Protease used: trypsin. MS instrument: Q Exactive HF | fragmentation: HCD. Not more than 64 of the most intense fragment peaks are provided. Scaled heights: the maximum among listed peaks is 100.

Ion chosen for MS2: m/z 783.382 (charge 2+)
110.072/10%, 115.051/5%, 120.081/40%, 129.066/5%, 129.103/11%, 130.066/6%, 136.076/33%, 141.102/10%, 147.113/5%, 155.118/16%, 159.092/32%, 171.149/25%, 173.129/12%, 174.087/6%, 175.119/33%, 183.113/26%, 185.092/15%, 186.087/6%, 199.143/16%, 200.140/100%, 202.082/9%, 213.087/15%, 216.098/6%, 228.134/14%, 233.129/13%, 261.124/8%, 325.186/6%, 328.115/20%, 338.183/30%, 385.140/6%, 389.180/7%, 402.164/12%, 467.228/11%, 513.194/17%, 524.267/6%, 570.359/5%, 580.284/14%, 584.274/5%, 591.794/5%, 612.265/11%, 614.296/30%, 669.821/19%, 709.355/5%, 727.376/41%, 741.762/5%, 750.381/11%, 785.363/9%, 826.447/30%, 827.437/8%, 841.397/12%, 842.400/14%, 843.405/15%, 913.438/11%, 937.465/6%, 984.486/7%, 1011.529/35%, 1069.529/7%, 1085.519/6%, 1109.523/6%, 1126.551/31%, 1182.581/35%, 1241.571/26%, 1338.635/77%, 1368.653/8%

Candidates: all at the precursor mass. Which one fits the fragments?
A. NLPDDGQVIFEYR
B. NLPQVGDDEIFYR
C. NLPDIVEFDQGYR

Best fit: A

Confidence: near certain, 99%
Peaks accounted for: 175.119 is y_1 +R, 338.183 is y_2 +Y, 467.228 is y_3 +E, 614.296 is y_4 +F, 727.376 is y_5 +I, 826.447 is y_6 +V, 1011.529 is y_8 +GQ, 1126.551 is y_9 +D, 1241.571 is y_10 +D, 1338.635 is y_11 +P, 669.821 is y_11++, 228.134 is b_2 +NL, 325.186 is b_3 +P, 612.265 is b_6 +DDG, 1109.523 is y_9-NH3, 200.140 is a_2, 185.092 is internal-PD-CO, 186.087 is internal-GQ, 213.087 is internal-PD, 328.115 is internal-PDD, 513.194 is internal-PDDGQ, 120.081 is F immonium, 136.076 is Y immonium